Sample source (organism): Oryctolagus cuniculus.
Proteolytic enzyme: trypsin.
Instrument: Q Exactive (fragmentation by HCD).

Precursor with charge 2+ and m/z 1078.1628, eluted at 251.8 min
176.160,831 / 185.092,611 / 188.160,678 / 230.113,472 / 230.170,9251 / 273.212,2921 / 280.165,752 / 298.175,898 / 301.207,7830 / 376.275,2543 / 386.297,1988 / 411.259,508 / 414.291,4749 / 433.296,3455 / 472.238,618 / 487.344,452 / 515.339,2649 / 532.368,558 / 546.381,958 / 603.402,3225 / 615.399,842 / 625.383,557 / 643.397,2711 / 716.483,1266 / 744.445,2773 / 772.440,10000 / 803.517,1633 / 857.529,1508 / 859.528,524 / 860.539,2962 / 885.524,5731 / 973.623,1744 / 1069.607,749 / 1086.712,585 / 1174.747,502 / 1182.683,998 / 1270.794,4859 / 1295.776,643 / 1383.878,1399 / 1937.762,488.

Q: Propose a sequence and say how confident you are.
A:
1. [TMT6plex]-AITQELPSLLGSLGLGK[TMT6plex] (prob. 0.99)

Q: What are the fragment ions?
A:
ion	m/z
y1	376.275
y2	433.296
y3	546.381
y4	603.402
y5	716.483
y6	803.517
y7	860.539
y8	973.623
y9	1086.712
y11	1270.794
y12	1383.878
b1	301.207
b2	414.291
b3	515.339
b4	643.397
b5	772.440
b6	885.524
b8	1069.607
b9	1182.683
b10	1295.776
b4-18	625.383
a1	273.212
a2	386.297
a3	487.344
a4	615.399
a5	744.445
a6	857.529
int(PS)	185.092
int(TQ)	230.113
int(LPS-18)	280.165
int(LPS)	298.175
int(LPSL)	411.259
int(ITQE)	472.238
tag ion	230.170